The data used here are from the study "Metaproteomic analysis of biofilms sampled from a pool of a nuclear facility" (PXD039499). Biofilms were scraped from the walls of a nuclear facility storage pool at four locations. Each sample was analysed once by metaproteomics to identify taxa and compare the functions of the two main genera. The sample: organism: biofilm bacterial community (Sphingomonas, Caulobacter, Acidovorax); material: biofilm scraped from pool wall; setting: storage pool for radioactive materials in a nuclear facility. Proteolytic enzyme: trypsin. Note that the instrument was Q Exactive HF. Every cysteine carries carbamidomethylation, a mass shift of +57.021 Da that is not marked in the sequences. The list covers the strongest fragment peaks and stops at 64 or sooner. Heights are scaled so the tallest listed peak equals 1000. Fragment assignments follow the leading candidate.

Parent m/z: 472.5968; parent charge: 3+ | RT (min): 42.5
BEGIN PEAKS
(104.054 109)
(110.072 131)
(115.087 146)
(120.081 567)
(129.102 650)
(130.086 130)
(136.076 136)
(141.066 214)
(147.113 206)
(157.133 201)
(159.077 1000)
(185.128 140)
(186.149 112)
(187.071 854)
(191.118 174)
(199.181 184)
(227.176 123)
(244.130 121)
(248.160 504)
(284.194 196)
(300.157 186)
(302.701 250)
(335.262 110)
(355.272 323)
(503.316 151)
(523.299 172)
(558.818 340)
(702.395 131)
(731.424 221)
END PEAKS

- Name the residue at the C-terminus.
  Lysine (K)

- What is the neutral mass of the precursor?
  (m/z − 1.00728) × 3 = 1414.769 Da.

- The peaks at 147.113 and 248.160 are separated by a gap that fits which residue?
  With a residue mass of 101.048, threonine (T) matches the gap of 101.047.

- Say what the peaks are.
  y(1) +K at 147.113, y(2) +T at 248.160, y(5) +AAL at 503.316, y(7) +DL at 731.424, y(10)²⁺ +ADK at 523.299, y(11)²⁺ +A at 558.818, b(2) +DA at 187.071, b(3) +L at 300.157, y(1)-H2O at 129.102, y(1)-NH3 at 130.086, a(2) at 159.077, int(AL-CO) at 157.133, int(AL) at 185.128, int(DK) at 244.130

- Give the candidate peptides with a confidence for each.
  DALAADKDLAALTK
Chance of being right: 99%

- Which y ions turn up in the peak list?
  y1, y2, y5, y7, y10 and y11.

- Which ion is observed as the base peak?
  The signal at m/z 159.077 corresponds to a(2), namely the first 2 residues (DA), charge 1+, minus CO.

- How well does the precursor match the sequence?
  m/z calculated: 472.5962. Resulting error: +1.3 ppm.